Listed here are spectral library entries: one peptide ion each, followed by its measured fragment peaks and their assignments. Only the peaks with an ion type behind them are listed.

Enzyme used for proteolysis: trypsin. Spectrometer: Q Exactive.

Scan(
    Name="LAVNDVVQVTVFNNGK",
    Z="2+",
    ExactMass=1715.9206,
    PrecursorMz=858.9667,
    peakList=[(101.071,21,"imm. Q"),(120.080,45,"imm. F"),(129.102,51,"y1-H2O"),(130.086,14,"y1-NH3"),(147.112,19,"y1"),(157.133,20,"a2"),(185.129,100,"b2"),(284.196,14,"b3"),(318.176,14,"y3"),(329.144,70,"internal VND"),(428.215,18,"internal VNDV"),(432.216,20,"y4"),(579.286,51,"y5"),(779.404,50,"y7"),(1006.517,29,"y9"),(1105.589,18,"y10")]
)
Confidence in the match: 99%

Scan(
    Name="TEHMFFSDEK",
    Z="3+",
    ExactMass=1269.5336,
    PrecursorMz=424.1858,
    peakList=[(110.072,22,"imm. H"),(120.081,100,"imm. F"),(129.102,22,"y1-H2O"),(130.086,12,"y1-NH3"),(147.113,16,"y1"),(203.067,6,"internal SD"),(203.103,7,"a2"),(249.098,11,"internal EH-H2O"),(258.145,33,"y2-H2O"),(267.109,8,"internal EH"),(269.106,6,"internal HM"),(276.156,26,"y2"),(350.147,13,"b3-H2O"),(368.157,37,"b3"),(391.182,9,"y3"),(478.215,36,"y4"),(481.187,7,"b4-H2O"),(499.197,14,"b4"),(618.273,17,"a5"),(625.283,16,"y5"),(628.256,6,"b5-H2O"),(646.266,9,"b5"),(772.353,8,"y6"),(903.394,4,"y7")]
)
Confidence in the match: 99%